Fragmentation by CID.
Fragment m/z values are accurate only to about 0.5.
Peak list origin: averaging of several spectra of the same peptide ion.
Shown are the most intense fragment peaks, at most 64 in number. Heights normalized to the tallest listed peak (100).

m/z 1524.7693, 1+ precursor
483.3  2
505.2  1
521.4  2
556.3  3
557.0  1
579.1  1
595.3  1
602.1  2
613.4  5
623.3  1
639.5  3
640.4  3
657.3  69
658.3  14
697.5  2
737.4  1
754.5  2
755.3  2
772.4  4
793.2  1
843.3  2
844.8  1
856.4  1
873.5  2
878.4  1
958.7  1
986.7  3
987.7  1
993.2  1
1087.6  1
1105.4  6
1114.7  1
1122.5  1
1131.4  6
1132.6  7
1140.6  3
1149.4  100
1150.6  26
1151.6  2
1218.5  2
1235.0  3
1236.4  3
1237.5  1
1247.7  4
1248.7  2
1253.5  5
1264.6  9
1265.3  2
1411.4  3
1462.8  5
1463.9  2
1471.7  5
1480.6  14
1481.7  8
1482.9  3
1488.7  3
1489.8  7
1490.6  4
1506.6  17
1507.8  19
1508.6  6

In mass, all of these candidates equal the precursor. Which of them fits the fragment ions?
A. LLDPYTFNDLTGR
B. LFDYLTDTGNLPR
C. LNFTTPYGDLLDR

LFDYLTDTGNLPR, candidate B. Matched b and y ion counts: 2 for A, 10 for B and 3 for C.

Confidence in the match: confident
Assigned peaks:
y6: 657.3
y6 iso1: 658.3
y10: 1149.4
y10 iso1: 1150.6
y11: 1264.6
precursor-18: 1506.6
precursor-17: 1507.8